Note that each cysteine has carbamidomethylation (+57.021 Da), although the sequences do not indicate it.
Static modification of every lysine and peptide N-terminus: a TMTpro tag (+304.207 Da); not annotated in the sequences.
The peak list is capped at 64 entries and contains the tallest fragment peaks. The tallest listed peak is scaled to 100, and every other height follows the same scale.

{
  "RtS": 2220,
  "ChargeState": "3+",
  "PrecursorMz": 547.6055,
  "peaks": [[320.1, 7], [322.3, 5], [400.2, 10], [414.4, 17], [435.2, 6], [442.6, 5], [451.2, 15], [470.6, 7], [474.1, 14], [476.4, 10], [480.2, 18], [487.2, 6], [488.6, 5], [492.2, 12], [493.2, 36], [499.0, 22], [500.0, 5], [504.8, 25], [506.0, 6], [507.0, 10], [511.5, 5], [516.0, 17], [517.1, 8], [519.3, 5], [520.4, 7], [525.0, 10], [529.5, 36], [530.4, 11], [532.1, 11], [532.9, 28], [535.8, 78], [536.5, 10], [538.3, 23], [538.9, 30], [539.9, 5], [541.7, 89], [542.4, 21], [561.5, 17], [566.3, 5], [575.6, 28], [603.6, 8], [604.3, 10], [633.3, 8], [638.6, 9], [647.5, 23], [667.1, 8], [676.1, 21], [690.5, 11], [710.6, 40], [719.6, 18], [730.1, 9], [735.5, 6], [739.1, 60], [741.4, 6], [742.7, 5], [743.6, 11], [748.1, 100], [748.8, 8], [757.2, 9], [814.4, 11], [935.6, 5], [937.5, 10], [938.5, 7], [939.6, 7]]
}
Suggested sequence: QSLGHGQHGSGSGQ - 0.99
Calculated mass: 1639.7987 Da
Precursor mass error: -2.5 ppm
Explained intensity: 51%
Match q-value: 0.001
Source protein: Hornerin (HRNR, Q86YZ3)
Taxon: Homo sapiens
Peptide ends: one end was not made by the enzyme
Order not fixed by the main ion series: Q1-S2
Matched peaks: 414.4: b5^2, 435.2: y5, 451.2: b11^3, 476.4: y10^2, 480.2: b12^3, 492.2: y6, 504.8: y11^2, 507.0: b7^2, 520.4: b2, 541.7: prec-H2O^3, 561.5: y12^2, 575.6: b8^2, 633.3: b3, 647.5: b10^2, 676.1: b11^2, 690.5: b4, 710.6: b12-H2O^2, 719.6: b12^2, 739.1: b13-H2O^2, 748.1: b13^2, 757.2: y8, 814.4: y9

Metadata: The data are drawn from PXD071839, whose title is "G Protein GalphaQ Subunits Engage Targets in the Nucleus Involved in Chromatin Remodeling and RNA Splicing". The biological material was derived from Homo sapiens. Experimental condition: strain: HEK293A; material: cells; extract: streptavidin pulldown of biotinylated proteins; multiplexed conditions: Galphaq(Q209L)-TurboID, Galphaq(wild type)-TurboID, TurboID-CaaX control. Enzyme: trypsin. Run on Orbitrap Fusion, fragmented with CID. MS2 resolution: low (0.5 m/z tolerance).